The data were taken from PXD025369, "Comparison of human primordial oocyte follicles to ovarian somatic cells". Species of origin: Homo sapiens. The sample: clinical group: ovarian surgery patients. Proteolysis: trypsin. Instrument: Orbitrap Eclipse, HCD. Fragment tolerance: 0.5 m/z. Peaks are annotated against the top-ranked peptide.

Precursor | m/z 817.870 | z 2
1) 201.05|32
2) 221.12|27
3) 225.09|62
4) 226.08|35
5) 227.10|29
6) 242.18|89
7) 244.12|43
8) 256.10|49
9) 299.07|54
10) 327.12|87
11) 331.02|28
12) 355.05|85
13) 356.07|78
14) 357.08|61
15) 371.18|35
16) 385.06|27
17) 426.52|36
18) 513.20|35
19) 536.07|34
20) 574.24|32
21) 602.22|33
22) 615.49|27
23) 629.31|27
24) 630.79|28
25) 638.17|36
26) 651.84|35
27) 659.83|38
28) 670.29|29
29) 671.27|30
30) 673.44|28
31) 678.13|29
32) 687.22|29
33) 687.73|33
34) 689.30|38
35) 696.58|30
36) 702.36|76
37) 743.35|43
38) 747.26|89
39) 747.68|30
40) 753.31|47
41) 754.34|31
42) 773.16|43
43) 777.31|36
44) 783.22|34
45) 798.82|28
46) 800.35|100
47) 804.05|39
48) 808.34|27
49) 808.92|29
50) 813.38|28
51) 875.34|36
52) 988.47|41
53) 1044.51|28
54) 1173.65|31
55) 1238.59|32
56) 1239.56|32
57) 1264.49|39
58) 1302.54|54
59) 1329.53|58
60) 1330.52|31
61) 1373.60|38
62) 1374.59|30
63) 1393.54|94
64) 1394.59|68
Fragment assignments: 747.26 is y6; 875.34 is y7; 988.47 is y8; 1264.49 is y10; 1393.54 is y11; 242.18 is b2; 371.18 is b3; 1044.51 is b8; 1173.65 is b9; 1302.54 is b10; 1373.60 is b11; 687.22 is b11^2+; 225.09 is b2-17; 629.31 is b5-18; 808.92 is precursor-18^2+; 1374.59 is b11 13C; 1394.59 is y11 13C
Candidate: LQEEM(ox)LQREEAEN (99%)
Formula: C65H107N19O28S | Calculated monoisotopic mass: 1633.7254 Da | Cleavages seen: 9 of 12 | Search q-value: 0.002 | Source protein: Vimentin (VIM, P08670) | Protein positions: 189-201 | Cleavage: one end was not made by the enzyme